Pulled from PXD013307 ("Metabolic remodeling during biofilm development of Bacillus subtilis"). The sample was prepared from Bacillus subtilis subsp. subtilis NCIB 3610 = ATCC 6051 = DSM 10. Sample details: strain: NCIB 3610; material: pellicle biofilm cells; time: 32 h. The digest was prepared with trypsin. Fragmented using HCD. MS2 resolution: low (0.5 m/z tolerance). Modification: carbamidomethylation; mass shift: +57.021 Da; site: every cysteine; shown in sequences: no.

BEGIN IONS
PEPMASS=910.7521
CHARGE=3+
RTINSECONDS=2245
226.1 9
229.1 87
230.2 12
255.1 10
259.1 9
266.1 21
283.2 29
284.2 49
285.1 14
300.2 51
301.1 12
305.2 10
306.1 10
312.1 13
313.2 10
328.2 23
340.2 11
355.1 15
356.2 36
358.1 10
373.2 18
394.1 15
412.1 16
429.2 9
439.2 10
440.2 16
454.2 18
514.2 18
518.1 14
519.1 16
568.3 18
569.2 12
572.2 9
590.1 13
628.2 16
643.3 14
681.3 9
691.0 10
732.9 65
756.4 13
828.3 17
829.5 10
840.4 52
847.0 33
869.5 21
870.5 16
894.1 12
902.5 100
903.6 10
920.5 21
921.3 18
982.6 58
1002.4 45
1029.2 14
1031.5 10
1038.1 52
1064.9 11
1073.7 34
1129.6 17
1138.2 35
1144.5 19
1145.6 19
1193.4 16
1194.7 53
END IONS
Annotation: 284.2 -> y2 +HK | 454.2 -> y4 +GL | 681.3 -> y6 +LN | 828.3 -> y7 +F | 1144.5 -> y10 +NSD | 691.0 -> y12^2 +HV | 920.5 -> y17^2 | 1002.4 -> y18^2 +Y | 229.1 -> b3 +GGN | 328.2 -> b4 +V | 266.1 -> y2-H2O | 439.2 -> b5-H2O | 440.2 -> b5-NH3 | 1031.5 -> b11-H2O | 300.2 -> a4 | 429.2 -> a5 | 568.3 -> y5 or b6-H2O | 829.5 -> y7 iso1
Putative peptide: GGNVEEAAYTGDGEHVNSDFLNGLHK
Confidence: confident
Lower-ranked matches: none found
Mods: none
Molecular formula: C116H172N34O43
Calculated mass: 2729.2318 Da
Cleavages seen: 10 of 25
Source protein: Leucine--tRNA ligase (leuS, P36430)
Protein positions: 362-387